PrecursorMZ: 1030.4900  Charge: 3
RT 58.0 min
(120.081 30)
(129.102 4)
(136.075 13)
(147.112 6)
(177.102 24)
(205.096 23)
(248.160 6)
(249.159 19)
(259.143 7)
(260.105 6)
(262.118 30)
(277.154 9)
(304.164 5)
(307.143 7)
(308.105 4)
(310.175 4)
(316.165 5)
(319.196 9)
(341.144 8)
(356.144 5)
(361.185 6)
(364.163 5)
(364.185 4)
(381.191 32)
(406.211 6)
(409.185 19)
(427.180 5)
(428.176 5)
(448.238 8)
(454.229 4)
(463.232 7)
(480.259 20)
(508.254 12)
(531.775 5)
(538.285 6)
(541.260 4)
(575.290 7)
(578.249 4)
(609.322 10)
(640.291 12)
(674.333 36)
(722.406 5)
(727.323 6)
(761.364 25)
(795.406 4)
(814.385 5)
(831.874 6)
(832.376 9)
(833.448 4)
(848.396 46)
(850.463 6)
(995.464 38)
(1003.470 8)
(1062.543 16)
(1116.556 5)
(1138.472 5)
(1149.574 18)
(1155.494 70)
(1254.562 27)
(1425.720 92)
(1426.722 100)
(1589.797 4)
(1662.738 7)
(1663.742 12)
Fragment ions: imm. F 120.081, y1-H2O+ 129.102, y1+ 147.112, y2+ 248.160, GFG internal 262.118, GFV internal 304.164, y3+ 319.196, PEE internal 356.144, GFGF internal 409.185, PEEA internal 427.180, y4+ 448.238, y10++ 578.249, y6+ 674.333, y7+ 761.364, y15++ 831.874, y15++ isotope 832.376, y8+ 848.396, y9+ 995.464, y10-NH3+ 1138.472, y10+ 1155.494, y11+ 1254.562, y15+ 1662.738, y15+ isotope 1663.742
Suggested sequence: ITSAKVMTEGGHSKGFGFVC[+57.0215]FSSPEEATK, 90%
Modifications: carbamidomethylation on C20 | Chemical formula: C135H209N35O44S2 | Precursor error: -4.9 ppm | Bond coverage: 11 of 28 | From protein: Polyadenylate-binding protein 1-like (PABPC1L, Q4VXU2) | Species: Homo sapiens | Precursor neutral mass: 3088.448 Da | Residues whose order the peaks leave open: I1-K14, G15-F18, P24-E25

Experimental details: The biological source of the sample is Homo sapiens. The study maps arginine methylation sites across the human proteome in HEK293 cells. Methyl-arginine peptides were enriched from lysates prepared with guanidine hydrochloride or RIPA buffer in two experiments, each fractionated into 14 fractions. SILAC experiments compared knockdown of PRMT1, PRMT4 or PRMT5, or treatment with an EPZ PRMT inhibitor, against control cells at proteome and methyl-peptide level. Experimental condition: strain: HEK293; material: cells; extract: total proteome; method: SILAC labelling; fraction: 09. Peptides were fragmented with HCD.